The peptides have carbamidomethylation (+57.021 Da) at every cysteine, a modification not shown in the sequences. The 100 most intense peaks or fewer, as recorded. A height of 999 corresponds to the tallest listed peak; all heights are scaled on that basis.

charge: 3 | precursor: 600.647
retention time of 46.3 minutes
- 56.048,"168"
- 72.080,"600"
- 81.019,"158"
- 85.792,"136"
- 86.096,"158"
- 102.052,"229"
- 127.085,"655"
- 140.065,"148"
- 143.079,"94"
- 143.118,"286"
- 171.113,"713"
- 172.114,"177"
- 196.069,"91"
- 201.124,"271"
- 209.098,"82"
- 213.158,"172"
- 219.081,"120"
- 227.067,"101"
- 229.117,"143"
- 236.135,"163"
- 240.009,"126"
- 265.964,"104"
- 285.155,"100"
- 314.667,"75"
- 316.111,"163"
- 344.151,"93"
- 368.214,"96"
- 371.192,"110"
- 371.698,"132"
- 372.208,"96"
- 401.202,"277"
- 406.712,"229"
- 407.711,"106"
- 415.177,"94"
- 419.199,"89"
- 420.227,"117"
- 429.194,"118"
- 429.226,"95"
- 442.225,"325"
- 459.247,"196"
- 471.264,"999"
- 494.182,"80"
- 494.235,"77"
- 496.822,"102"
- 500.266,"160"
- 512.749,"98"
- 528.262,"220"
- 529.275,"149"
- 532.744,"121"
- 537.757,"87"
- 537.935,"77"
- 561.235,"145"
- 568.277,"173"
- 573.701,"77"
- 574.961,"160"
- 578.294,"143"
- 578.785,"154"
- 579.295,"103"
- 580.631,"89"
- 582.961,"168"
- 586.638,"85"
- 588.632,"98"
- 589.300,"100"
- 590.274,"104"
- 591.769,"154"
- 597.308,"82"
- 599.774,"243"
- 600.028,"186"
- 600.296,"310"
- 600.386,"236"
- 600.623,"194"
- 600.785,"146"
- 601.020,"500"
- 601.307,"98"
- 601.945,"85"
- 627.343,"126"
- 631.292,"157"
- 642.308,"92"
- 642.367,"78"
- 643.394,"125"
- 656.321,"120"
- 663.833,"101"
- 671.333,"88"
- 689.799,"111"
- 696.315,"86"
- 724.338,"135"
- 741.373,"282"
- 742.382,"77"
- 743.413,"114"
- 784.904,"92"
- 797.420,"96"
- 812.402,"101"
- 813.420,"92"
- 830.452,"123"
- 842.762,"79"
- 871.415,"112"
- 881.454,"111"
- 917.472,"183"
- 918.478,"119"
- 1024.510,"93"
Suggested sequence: VAEDIVNAASSTK(carb)PQAR (90%)
Modified residues: carbamylation on K13
Formula: C74H126N24O28
Monoisotopic mass: 1798.9173 Da
Source protein: SDR family oxidoreductase (yusZ4, I3R2E7)
Position in protein: 233-249
Species: Haloferax mediterranei
Order taken from the database: V1-A2, E3-D4, P14-A16
Peak annotations:
72.08	imm(V)
86.10	imm(L/I)
143.12	a2
171.11	b2
172.11	b2 13C
236.14	y4++
285.16	internal VNA
316.11	internal AED
372.21	y6++
406.71	y7-H2O++
415.18	b4
429.19	internal AEDI
442.23	internal DIVN
459.25	y8++
471.26	y4
500.27	a5
528.26	b5
578.29	y11-H2O++
578.79	y11-NH3++
627.34	b6
642.37	y5
656.32	b13-H2O++
724.34	b7-NH3
741.37	b7
742.38	b7 13C
743.41	y6
812.40	b8
813.42	b16++
830.45	y7
917.47	y8
918.48	y8 13C

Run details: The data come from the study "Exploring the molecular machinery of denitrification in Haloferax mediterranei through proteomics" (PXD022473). The sample under study is from Haloferax mediterranei ATCC 33500. Recorded for this sample: strain: R-4 (ATCC 33500); material: membrane fraction (detergent micelles); genotype: wild type; treatment: anaerobic with 50 mM nitrate (denitrifying); time: 6 days anaerobic incubation; medium: 20% salt water with 0.5% yeast extract; extract: Triton X-100 solubilised membrane proteins; method: reversed-phase peptide LC, positive ESI QTOF, Auto MS/MS. Peptides were generated by digestion with trypsin. The technique used to fragment the peptides was CID.